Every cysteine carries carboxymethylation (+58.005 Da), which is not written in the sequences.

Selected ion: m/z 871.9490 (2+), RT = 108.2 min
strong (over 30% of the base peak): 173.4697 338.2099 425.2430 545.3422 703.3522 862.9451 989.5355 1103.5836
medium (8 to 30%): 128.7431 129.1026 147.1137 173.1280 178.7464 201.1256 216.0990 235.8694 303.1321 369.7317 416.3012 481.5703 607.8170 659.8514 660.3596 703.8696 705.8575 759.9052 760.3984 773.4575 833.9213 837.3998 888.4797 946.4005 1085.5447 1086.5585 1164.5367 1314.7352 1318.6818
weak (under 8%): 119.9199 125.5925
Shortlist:
* [-17.0265]-QLLSSQNTDLDELRK 0.99
Chemical formula: C73H123N21O28; Monoisotopic mass: 1741.8846 Da; Mass error: -0.7 ppm; Bonds covered: 11 of 14; Protein: TBC1 domain family member 22B (TBC1D22B, Q9NU19); Residues: 191-205; Taxon: Homo sapiens; Precursor neutral mass: 1741.883 Da
Fragment assignments:
mz,ion
129.1026,y1-H2O
147.1137,y1
173.1280,LS-CO internal
201.1256,LS internal
216.0990,SQ internal
303.1321,SSQ internal
338.2099,b3
416.3012,y3
425.2430,b4
545.3422,y4
607.8170,y10-NH3²⁺
659.8514,y11²⁺
660.3596,y5
703.3522,y12²⁺
759.9052,y13²⁺
773.4575,y6
837.3998,b8-H2O
862.9451,p-H2O²⁺
888.4797,y7
989.5355,y8
1085.5447,y9-H2O
1086.5585,y9-NH3
1103.5836,y9
1318.6818,y11

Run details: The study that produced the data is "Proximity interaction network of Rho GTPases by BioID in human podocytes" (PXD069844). The biological source of the sample is Homo sapiens. Conditions of this sample: material: immortalized podocytes, streptavidin pulldown; treatment: BioID bait Rac1; genotype: wild type. Proteolysis: trypsin. Mass spectrometer used: Orbitrap Fusion.